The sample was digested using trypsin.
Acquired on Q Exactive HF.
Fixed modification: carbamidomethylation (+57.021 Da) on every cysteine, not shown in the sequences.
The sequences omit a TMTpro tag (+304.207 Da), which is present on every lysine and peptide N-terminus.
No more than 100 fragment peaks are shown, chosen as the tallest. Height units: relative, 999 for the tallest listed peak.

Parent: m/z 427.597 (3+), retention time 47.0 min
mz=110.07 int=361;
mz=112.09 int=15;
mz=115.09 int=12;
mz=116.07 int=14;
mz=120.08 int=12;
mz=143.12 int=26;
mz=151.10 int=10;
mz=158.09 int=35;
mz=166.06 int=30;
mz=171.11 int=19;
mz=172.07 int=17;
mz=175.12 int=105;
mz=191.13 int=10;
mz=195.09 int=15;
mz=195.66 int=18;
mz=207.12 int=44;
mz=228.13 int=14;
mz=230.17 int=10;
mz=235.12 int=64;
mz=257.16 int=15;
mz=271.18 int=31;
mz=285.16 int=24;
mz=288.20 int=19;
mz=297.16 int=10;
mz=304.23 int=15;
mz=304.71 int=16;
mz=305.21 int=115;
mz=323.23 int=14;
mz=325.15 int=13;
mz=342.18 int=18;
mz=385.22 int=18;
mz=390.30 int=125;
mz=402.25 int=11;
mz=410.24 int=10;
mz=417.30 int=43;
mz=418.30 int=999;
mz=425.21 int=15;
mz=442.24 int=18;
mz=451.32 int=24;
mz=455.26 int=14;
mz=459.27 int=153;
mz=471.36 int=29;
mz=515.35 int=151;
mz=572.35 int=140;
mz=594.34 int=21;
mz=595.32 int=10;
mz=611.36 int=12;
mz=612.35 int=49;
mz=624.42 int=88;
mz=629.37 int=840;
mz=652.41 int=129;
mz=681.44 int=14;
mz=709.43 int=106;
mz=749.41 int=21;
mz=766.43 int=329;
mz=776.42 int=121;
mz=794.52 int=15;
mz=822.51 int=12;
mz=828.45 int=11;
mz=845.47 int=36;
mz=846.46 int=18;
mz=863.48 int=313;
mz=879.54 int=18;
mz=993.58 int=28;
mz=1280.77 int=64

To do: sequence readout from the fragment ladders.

Precursor at m/z 427.597 and 3+, hence neutral mass 1279.769 Da.

Reading the y ions from the C-terminus, with water plus a proton (19.018) as the start:
y1 175.12: +156.10 = R
y2 288.20: +113.08 = L/I
y3 402.25: +114.05 = N
y4 459.27: +57.02 = G
y5 572.35: +113.08 = L/I
y6 629.37: +57.02 = G
y7 766.43: +137.06 = H
y8 863.48: +97.05 = P
Taking the last y ion from MH+ leaves 417.30 = L/I with the terminal +304.21

b series read N-terminus first; origin at a proton (1.007):
b1 418.30: +417.29 = L/I with the terminal +304.21
b2 515.35: +97.05 = P
b3 652.41: +137.06 = H
b4 709.43: +57.02 = G
b5 822.51: +113.08 = L/I
b6 879.54: +57.03 = G
b7 993.58: +114.04 = N
The whole peptide (MH+ - H2O) lies 269.19 above the last b ion, matching possibly L/I + R (order not shown)

For the matched peptide, LPHGLGNLR, the calculated mass is 1279.769 Da. Note that the steps do not separate L from I.

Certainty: 0.99
Peak assignments: 418.30 = b1; 629.37 = y6; 110.07 = H immonium; 766.43 = y7; 863.48 = y8; 459.27 = y4; 515.35 = b2; 572.35 = y5; 652.41 = b3; 390.30 = a1; 305.21 = tag ion; 709.43 = b4; 175.12 = y1; 624.42 = a3; 235.12 = internal PH; 1280.77 = parent; 612.35 = y6-NH3; 207.12 = internal PH-CO; 158.09 = y1-NH3; 271.18 = y2-NH3; 993.58 = b7; 143.12 = internal GL-CO; 285.16 = internal LGN; 749.41 = y7-NH3; 171.11 = internal GL; 288.20 = y2; 342.18 = internal GLGN; 846.46 = y8-NH3; 879.54 = b6; 442.24 = y4-NH3; 385.22 = y3-NH3; 172.07 = internal GN; 112.09 = R-NH3 immonium; 794.52 = a5; 195.09 = internal HG; 681.44 = a4; 228.13 = internal NL; 822.51 = b5; 402.25 = y3